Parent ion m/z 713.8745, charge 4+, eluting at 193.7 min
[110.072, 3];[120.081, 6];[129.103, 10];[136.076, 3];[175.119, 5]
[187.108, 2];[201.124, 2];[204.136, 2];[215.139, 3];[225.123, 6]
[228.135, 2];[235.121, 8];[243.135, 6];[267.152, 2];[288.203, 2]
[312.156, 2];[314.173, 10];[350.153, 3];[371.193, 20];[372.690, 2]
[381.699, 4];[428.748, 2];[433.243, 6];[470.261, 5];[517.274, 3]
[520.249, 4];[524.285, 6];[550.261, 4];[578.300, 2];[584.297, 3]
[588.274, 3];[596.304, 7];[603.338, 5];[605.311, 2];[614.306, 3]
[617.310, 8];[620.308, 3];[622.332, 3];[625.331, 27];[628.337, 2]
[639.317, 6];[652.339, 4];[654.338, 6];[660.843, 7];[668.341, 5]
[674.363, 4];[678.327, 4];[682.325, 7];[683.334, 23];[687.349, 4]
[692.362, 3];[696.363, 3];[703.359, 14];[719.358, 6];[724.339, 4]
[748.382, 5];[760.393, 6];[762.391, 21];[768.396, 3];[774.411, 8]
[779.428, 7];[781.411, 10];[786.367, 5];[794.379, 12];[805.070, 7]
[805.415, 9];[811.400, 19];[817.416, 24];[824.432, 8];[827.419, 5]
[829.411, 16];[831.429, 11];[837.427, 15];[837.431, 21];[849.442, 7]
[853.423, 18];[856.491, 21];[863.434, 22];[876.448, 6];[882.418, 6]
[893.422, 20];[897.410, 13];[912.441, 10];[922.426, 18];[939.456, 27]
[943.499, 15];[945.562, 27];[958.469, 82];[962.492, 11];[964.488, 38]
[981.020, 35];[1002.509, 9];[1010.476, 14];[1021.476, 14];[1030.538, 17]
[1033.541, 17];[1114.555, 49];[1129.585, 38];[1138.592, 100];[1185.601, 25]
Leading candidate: DVKPHSLDGLRPDEFLGLTHTYSVR
ID confidence: highly likely, 90%
Mods: none
Mass error: +2.5 ppm
Intensity explained: 36%
Bonds covered: 11 of 24
From protein: Transmembrane 9 superfamily member 1 (TM9SF1, O15321)
Species: Homo sapiens
Precursor neutral mass: 2851.469 Da
Residues whose order the peaks leave open: D1-K3, S6-D8, G9-L16, G17-L18, S23-V24
Fragment assignments: {"H immonium": 110.072, "F immonium": 120.081, "Y immonium": 136.076, "y1": 175.119, "a2": 187.108, "y6-H2O++": 372.690, "y6++": 381.699, "y9++": 517.274, "y4": 524.285, "PHSLD internal": 550.261, "y5": 625.331, "y17+++": 654.338, "y12-NH3++": 703.359, "b7-NH3": 760.393, "y6": 762.391, "y21+++": 805.070, "b22+++": 831.429, "y22+++": 837.431, "y7": 863.434, "y16-H2O++": 943.499, "y17++": 981.020, "y9": 1033.541, "b20++": 1114.555, "y10-NH3": 1129.585, "y20++": 1138.592}

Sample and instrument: The study's record names Homo sapiens and Toxoplasma gondii RH. Experimental condition: strain: RH AP2XII-1 mAID / AP2XI-2 mAID; material: infected human foreskin fibroblast cells; genotype: AP2XII-1 and AP2XI-2 conditional double knockdown (auxin-inducible degron); treatment: indole-3-acetic acid (AP2 depletion); time: 48 h; medium: DMEM with 10% fetal bovine serum. Cleaved with trypsin. Acquired on Q Exactive HF.